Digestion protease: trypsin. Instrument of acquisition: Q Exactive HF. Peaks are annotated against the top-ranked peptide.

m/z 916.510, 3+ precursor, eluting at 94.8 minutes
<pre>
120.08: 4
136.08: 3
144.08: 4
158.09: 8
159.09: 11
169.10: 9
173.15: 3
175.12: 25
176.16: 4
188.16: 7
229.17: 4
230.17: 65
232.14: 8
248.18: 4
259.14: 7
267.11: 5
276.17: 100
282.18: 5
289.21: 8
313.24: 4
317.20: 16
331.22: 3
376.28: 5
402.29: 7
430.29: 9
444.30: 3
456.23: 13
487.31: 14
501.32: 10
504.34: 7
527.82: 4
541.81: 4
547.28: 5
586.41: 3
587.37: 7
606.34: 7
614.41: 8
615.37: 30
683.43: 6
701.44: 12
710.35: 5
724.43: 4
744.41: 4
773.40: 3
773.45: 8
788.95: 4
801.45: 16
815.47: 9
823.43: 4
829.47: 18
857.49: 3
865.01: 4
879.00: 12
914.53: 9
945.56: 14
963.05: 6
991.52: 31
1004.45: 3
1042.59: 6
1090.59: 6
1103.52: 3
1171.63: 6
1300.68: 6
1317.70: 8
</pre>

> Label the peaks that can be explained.
136.08 is immonium Y, 158.09 is y1-NH3, 159.09 is immonium W, 169.10 is internal PA, 175.12 is y1, 230.17 is intact tag, 259.14 is y2-NH3, 276.17 is y2, 282.18 is internal PAI, 289.21 is a1, 317.20 is b1, 402.29 is a2, 430.29 is b2, 487.31 is b3, 547.28 is y5, 587.37 is a4, 615.37 is b4, 683.43 is internal EK(tmt)VP, 710.35 is y6, 724.43 is y11++, 744.41 is internal QEEK(tmt), 773.45 is a5, 788.95 is y12++, 801.45 is b5, 823.43 is y7, 829.47 is b10++, 879.00 is b11++, 914.53 is b6, 963.05 is b13++, 991.52 is y9, 1042.59 is b7, 1090.59 is y10, 1171.63 is b8, 1300.68 is b9

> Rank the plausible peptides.
#1 (tmt)-SLGQWLQEEK(tmt)VPAIYGVDTR (0.99)

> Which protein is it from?
Carbamoyl-phosphate synthase [ammonia], mitochondrial (Cps1, Q8C196), residues 148 to 167.

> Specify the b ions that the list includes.
b1, b2, b3, b4, b5, b6, b7, b8, b9, b10, b11 and b13.